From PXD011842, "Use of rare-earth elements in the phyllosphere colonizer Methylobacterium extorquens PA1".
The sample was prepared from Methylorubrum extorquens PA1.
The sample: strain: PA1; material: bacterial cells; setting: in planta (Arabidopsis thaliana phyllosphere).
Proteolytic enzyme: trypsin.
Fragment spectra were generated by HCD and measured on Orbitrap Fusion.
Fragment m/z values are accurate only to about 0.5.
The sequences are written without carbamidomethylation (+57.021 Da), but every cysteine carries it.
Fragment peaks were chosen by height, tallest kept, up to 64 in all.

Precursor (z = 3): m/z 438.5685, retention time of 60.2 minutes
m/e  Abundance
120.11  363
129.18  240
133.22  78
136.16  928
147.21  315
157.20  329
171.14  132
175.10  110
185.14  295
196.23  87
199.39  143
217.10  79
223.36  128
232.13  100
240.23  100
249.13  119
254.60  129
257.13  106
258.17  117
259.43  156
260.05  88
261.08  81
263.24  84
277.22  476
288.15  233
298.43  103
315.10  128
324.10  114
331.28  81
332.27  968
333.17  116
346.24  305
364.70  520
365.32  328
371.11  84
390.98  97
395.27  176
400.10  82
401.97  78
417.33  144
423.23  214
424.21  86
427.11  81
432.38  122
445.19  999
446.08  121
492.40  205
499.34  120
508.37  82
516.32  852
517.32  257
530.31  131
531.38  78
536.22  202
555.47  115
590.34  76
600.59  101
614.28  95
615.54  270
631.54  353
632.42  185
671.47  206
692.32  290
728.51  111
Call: LYCVYVAIGQK
Match confidence: 99%
Competing matches: none
Modified residues: only the fixed ones
Elemental formula: C61H96N14O16S
Mass error: -1.0 ppm
Intensity explained: 41%
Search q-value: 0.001
Protein's organism: Methylorubrum extorquens
Ion assignments:
129.18 y1-H2O
136.16 Imm-Y
147.21 y1
223.36 y4 2+
258.17 y2-NH3
277.22 b2
332.27 y3
445.19 y4
446.08 y4 isotope
516.32 y5
517.32 y5 isotope
536.22 b4